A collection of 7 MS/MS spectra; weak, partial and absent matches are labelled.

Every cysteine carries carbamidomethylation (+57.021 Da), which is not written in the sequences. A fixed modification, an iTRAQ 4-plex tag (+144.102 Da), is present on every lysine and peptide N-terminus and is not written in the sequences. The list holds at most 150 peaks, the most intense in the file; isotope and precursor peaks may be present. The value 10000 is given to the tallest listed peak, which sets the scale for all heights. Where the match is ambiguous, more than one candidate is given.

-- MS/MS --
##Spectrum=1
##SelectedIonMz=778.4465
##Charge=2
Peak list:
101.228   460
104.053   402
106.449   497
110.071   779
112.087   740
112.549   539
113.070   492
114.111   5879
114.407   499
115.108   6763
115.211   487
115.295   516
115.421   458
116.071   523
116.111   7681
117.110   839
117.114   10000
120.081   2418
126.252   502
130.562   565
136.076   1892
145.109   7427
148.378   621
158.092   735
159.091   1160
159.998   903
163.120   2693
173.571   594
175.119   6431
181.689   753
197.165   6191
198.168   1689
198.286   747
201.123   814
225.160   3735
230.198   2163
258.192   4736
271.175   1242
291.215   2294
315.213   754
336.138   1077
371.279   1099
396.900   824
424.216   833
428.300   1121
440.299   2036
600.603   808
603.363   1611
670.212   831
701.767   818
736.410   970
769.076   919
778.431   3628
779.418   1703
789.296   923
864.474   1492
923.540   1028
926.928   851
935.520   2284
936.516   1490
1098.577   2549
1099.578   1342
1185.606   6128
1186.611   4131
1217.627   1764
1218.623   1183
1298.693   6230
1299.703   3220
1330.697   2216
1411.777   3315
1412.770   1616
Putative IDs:
1) IISYAQGFMLLR: fairly confident
Error: +4.5 ppm; Cleavages seen: 7 of 11; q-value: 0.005
Assigned peaks: y1 175.119 | y6 736.410 | y7 864.474 | y8 935.520 | y9 1098.577 | y10 1185.606 | y11 1298.693 | b1 258.192 | b2 371.279 | y1-NH3 158.092 | y2-NH3 271.175 | b3-H2O 440.299 | b4-H2O 603.363 | a1 230.198 | internal IS 201.123 | internal GFM 336.138 | imm. M 104.053 | imm. R-NH3 112.087 | imm. F 120.081 | imm. Y 136.076 | whole tag 145.109 | reporter 114.111 | reporter 115.108 | reporter 116.111 | reporter 117.110 | reporter 117.114 | y8 13C 936.516 | y9 13C 1099.578 | y10 13C 1186.611 | y11 13C 1299.703

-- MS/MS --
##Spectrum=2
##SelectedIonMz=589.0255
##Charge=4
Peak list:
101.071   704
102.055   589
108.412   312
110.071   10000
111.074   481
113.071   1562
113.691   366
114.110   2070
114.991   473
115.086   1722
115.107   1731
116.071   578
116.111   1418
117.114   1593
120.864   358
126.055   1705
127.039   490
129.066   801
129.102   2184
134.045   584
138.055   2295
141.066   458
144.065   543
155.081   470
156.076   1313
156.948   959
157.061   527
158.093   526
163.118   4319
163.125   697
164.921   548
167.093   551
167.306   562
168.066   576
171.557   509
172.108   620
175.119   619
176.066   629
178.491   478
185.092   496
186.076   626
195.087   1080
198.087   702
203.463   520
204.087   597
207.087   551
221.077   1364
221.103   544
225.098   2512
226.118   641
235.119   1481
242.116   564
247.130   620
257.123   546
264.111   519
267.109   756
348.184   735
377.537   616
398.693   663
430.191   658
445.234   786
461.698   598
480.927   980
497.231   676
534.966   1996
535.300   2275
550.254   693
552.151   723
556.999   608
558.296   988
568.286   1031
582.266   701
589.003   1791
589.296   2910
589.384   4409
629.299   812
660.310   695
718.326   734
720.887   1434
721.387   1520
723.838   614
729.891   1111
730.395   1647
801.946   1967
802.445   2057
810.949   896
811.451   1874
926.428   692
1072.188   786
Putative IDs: none found

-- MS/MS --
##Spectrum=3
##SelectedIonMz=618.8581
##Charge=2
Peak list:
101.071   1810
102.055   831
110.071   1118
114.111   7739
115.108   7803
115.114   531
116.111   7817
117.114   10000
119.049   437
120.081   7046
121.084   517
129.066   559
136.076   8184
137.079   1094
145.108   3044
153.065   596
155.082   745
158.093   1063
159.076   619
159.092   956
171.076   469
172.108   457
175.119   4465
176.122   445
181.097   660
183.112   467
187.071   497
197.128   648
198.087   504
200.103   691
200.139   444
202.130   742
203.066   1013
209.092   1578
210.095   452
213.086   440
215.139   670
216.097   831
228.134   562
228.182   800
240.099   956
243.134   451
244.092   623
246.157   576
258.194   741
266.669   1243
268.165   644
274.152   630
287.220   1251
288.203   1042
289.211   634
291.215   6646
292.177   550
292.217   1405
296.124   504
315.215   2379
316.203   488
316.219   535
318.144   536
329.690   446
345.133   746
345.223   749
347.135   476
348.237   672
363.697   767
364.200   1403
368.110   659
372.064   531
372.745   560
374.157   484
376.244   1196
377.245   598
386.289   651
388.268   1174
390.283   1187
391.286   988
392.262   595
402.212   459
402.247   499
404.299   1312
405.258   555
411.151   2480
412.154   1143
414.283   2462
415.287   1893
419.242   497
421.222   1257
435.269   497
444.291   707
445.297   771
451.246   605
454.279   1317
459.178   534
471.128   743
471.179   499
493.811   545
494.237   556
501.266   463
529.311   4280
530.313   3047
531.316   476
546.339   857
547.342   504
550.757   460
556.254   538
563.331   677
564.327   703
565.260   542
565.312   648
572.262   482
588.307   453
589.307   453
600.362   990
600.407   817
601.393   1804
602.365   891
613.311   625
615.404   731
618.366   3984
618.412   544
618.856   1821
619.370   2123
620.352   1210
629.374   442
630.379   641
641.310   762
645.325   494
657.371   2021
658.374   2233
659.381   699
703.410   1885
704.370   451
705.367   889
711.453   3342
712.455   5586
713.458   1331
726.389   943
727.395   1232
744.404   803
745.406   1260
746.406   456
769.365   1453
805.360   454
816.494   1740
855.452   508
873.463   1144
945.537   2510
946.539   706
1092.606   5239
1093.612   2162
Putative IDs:
1) FEITSLNLR: fairly confident
Error: +1.7 ppm; Cleavages seen: 7 of 8; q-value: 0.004
Assigned peaks: y1 175.119 | y2 288.203 | y3 402.247 | y5 602.365 | y6 703.410 | y7 816.494 | y8 945.537 | b1 292.177 | b2 421.222 | y1-NH3 158.093 | b5-H2O 704.370 | prec++ 618.856 | imm. E 102.055 | imm. F 120.081 | whole tag 145.108 | reporter 114.111 | reporter 115.108 | reporter 115.114 | reporter 116.111 | reporter 117.114 | imm. F 13C 121.084 | y1 13C 176.122 | y8 13C 946.539

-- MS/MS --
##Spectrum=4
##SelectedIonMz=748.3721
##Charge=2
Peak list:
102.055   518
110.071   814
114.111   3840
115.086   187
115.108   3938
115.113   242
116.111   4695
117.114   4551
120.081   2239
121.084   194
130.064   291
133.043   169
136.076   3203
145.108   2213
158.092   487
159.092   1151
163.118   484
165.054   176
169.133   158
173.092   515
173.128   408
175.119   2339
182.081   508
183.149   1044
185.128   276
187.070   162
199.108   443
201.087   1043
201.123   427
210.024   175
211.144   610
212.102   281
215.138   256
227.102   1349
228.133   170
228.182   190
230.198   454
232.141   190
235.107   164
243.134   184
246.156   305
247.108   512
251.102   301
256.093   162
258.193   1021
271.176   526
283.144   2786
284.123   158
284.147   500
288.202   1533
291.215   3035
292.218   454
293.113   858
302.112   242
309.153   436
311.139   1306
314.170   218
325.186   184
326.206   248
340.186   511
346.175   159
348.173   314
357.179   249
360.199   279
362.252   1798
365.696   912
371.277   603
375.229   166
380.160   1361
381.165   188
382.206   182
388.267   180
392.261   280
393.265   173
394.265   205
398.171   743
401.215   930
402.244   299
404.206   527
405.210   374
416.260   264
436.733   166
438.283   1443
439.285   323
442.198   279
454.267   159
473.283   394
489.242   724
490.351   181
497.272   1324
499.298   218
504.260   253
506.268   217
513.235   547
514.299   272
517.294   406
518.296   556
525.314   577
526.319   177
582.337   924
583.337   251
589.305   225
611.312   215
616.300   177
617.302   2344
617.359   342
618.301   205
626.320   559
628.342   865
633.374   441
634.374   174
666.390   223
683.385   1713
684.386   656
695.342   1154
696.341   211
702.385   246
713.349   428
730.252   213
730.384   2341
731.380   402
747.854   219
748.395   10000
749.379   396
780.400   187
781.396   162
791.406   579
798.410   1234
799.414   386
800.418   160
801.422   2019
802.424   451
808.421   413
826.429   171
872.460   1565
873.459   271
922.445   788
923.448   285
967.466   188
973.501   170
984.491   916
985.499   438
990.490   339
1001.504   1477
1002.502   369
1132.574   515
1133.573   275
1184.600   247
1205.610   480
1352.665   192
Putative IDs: no confident match

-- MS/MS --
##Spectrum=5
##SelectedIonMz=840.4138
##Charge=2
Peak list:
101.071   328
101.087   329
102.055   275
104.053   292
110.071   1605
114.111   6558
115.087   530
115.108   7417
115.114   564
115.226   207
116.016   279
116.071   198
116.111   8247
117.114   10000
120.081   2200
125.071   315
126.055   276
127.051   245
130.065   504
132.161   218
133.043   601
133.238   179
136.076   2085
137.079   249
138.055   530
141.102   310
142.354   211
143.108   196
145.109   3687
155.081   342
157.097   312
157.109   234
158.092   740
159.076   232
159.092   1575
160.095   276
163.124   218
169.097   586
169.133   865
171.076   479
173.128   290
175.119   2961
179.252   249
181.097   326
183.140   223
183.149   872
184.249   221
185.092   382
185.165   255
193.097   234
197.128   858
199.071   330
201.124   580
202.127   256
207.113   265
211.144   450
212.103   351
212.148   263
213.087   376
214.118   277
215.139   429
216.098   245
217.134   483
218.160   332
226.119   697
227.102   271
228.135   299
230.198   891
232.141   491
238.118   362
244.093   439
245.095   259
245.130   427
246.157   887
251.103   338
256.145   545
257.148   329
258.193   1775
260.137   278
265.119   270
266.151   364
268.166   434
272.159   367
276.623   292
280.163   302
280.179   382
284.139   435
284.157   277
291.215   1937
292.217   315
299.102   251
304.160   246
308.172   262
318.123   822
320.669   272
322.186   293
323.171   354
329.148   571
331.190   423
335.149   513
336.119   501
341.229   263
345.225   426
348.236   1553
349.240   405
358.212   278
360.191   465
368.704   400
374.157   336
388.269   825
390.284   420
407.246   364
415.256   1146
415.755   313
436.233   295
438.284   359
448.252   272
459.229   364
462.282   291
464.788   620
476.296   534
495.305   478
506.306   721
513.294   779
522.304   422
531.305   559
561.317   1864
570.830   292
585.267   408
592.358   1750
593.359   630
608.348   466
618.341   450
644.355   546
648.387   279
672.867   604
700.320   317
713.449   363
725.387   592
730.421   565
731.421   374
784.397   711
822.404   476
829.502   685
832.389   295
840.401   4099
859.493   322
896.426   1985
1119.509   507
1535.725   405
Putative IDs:
1) LTYFDYGDIICR: leaning
Assigned peaks: y1 175.119 | y2 335.149 | y4 561.317 | y7 896.426 | b1 258.193 | b3 522.304 | b5 784.397 | b8 1119.509 | y1-H2O 157.109 | y1-NH3 158.092 | y2-NH3 318.123 | b2-H2O 341.229 | a1 230.198 | internal DYG 336.119 | imm. F 120.081 | imm. C(cam) 133.043 | imm. Y 136.076 | whole tag 145.109 | reporter 114.111 | reporter 115.108 | reporter 115.114 | reporter 116.111 | reporter 117.114 | imm. Y 13C 137.079

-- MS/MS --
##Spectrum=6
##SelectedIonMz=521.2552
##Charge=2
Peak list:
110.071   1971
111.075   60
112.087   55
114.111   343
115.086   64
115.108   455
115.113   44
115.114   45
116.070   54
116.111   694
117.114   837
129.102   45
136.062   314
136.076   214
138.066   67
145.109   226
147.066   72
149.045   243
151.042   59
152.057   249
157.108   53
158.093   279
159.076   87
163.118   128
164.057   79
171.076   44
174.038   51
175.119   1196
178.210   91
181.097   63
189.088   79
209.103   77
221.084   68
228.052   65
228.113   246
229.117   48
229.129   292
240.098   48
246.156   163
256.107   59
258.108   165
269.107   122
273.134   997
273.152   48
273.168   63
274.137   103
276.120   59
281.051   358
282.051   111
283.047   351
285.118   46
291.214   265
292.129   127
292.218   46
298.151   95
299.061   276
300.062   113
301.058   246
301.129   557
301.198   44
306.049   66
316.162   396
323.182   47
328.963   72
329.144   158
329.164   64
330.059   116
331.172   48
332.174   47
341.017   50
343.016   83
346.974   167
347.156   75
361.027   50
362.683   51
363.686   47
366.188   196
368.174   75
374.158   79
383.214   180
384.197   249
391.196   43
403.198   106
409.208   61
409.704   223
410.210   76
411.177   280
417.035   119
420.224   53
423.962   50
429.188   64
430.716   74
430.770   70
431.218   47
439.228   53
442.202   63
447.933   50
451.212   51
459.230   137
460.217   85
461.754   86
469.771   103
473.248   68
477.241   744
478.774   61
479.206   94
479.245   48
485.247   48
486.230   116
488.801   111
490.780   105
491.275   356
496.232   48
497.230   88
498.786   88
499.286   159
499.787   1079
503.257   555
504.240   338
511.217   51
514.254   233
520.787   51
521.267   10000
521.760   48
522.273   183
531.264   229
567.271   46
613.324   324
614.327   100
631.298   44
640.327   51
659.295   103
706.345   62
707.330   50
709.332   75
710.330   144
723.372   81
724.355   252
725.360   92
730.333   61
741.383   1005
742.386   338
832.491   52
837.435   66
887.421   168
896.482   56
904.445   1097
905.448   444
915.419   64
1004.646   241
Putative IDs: unidentified

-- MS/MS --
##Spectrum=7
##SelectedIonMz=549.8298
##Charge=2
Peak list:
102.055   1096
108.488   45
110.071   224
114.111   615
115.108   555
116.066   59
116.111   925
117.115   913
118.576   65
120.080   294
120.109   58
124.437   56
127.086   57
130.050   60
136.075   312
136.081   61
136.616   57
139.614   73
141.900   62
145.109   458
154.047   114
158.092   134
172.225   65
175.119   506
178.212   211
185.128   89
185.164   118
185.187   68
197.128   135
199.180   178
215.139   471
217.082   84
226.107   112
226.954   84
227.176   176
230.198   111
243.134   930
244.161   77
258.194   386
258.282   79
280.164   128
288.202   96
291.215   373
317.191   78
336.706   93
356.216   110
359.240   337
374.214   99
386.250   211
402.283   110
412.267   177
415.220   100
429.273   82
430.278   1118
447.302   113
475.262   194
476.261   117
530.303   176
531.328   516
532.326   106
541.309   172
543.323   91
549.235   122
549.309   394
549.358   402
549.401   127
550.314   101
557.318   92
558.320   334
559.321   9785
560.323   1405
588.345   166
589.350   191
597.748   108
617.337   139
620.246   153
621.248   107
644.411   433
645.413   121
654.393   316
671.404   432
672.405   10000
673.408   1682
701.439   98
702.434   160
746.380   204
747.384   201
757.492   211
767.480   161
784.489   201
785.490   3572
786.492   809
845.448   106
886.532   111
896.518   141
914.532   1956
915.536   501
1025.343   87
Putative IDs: unidentified

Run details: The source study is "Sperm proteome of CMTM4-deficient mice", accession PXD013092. organism=Mus musculus. enzyme=trypsin. Note that the instrument was Q Exactive.